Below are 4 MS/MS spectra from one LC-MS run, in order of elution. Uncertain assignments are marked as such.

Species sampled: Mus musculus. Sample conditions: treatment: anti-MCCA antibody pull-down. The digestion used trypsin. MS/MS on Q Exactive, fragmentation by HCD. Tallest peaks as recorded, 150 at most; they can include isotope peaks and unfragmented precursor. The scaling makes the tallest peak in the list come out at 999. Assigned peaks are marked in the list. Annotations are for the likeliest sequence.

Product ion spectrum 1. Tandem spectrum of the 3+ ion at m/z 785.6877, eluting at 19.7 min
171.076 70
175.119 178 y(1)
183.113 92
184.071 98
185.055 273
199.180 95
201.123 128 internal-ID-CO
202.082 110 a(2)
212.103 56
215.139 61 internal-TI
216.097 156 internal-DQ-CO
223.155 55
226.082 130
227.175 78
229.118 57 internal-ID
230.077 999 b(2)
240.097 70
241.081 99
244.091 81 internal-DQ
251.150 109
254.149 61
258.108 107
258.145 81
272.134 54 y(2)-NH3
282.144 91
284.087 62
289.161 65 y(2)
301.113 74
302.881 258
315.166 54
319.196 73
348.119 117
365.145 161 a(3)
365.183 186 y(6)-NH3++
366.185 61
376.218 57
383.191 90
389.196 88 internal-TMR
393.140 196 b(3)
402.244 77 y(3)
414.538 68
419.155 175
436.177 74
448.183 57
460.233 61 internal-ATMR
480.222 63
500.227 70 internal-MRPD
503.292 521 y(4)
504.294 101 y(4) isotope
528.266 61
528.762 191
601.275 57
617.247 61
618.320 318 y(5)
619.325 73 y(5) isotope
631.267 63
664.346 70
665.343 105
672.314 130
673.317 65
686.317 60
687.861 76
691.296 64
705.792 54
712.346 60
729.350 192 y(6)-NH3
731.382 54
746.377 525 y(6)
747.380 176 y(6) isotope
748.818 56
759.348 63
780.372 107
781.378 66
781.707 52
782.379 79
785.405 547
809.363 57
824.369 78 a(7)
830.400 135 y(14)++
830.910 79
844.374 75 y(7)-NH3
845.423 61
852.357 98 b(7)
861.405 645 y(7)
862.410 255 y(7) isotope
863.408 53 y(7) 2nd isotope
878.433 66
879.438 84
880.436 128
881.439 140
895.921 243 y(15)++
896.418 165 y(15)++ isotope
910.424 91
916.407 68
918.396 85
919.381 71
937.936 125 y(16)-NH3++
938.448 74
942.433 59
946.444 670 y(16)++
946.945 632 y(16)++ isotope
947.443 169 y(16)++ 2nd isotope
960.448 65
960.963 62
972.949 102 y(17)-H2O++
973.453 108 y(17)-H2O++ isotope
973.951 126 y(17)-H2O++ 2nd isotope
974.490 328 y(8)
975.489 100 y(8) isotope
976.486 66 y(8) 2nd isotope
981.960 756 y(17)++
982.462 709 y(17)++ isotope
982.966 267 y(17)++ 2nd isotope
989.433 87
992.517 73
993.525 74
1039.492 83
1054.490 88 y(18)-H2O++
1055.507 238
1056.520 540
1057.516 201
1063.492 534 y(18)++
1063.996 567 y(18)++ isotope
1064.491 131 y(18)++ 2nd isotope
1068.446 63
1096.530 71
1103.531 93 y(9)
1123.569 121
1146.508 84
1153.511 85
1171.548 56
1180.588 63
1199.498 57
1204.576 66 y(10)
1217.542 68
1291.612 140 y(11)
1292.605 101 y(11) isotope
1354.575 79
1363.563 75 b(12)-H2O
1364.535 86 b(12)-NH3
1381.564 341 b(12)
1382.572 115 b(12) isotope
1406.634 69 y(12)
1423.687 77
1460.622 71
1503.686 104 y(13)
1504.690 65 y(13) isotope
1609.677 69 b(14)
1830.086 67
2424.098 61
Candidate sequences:
1. NN(+0.98)YATMRPDSTEIDQDTINR (weak)
2. N(+0.98)NYATMRPDSTEIDQDTINR (weak)
The peaks do not settle the modification site.

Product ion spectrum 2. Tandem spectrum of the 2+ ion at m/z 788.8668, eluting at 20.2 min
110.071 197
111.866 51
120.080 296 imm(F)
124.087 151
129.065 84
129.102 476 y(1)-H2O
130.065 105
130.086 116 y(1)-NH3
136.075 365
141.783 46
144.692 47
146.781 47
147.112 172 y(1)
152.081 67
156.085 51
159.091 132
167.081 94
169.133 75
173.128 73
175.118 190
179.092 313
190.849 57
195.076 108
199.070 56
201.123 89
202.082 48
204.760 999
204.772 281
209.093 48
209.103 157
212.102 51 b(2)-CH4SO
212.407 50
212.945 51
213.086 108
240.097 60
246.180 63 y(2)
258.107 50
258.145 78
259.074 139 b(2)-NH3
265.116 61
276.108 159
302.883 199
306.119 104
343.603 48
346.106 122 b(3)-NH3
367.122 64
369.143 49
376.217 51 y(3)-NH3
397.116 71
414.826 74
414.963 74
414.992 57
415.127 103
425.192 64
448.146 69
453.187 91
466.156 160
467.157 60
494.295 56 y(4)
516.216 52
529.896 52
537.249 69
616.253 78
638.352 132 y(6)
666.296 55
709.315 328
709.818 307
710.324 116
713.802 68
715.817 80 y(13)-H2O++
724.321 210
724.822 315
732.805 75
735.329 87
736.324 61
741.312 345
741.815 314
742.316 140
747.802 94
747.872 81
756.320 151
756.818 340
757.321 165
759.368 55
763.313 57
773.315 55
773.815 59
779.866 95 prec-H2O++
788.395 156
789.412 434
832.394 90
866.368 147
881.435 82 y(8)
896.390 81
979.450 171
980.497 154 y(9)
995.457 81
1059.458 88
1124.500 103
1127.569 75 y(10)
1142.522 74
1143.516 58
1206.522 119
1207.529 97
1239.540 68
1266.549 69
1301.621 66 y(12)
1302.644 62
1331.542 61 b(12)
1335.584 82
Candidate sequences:
1. QM(+15.99)SSFVQN(+0.98)GSTFVK (moderate)
2. QM(+15.99)SSFVQ(+0.98)NGSTFVK (very weak)
The peaks do not settle the modification site.

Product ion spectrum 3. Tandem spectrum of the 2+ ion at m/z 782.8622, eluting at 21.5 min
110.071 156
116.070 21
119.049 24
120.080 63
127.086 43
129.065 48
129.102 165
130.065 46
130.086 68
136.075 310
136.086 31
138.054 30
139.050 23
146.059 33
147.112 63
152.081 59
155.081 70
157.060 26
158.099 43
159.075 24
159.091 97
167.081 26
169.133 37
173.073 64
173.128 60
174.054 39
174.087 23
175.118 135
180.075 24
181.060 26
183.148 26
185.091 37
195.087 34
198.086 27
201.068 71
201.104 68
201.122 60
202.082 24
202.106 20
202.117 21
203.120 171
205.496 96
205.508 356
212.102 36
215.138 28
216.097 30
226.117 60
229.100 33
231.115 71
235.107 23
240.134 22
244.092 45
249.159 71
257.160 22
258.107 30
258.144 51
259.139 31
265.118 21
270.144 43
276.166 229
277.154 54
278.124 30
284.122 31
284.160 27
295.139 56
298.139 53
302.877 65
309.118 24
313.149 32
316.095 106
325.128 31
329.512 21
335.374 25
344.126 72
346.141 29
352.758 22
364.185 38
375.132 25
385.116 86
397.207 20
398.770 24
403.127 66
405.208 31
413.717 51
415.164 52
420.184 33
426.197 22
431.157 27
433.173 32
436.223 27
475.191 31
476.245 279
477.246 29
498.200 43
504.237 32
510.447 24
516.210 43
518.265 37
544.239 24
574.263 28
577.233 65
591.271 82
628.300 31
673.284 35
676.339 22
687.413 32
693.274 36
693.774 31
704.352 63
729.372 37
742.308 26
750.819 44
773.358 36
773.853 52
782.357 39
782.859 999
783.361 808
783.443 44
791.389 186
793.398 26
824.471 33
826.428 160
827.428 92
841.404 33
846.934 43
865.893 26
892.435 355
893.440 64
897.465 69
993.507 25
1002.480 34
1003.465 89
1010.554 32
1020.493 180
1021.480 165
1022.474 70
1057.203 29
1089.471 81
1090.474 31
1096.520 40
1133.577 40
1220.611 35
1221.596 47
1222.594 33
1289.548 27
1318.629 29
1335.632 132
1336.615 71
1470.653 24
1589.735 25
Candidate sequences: unidentified

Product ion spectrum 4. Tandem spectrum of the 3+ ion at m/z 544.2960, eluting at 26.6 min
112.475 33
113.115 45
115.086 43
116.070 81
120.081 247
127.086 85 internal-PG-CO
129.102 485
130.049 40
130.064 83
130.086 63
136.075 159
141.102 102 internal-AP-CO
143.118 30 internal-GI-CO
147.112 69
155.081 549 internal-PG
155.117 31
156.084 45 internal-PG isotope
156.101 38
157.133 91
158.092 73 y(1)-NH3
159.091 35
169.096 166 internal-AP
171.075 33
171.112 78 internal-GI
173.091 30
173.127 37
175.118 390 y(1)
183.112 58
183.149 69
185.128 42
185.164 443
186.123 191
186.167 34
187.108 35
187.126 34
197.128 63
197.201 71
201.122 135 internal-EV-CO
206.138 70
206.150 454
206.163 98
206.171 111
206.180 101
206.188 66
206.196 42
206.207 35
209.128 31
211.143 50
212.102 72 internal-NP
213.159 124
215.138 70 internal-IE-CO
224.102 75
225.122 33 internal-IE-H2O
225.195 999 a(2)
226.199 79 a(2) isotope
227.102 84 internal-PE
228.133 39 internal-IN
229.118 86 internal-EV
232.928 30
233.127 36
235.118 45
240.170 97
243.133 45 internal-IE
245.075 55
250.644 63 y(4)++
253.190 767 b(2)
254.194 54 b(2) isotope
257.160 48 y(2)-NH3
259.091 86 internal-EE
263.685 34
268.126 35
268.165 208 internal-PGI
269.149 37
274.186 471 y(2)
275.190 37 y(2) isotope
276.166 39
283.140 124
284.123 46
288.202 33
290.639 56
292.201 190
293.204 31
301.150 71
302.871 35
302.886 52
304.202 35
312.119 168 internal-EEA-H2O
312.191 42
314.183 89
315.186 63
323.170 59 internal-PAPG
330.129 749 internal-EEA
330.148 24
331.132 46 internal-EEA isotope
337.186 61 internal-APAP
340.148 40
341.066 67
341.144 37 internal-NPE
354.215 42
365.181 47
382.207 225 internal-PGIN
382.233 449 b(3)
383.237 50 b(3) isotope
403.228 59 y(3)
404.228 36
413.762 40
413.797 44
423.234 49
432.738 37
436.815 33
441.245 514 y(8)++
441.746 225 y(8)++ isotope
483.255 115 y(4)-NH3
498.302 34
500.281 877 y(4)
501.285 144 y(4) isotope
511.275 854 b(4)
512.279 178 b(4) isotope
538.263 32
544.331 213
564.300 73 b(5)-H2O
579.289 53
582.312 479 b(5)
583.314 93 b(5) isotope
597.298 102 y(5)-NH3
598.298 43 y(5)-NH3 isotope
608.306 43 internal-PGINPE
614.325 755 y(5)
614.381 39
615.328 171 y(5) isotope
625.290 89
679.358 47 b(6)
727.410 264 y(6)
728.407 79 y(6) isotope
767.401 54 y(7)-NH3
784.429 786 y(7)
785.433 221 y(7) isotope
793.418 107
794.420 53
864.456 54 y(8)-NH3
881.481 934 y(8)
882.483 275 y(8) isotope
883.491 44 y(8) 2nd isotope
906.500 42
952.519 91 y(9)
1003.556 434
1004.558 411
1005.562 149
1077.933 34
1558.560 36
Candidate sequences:
1. (+26.02)-IIEEAPAPGINPEVR (strong)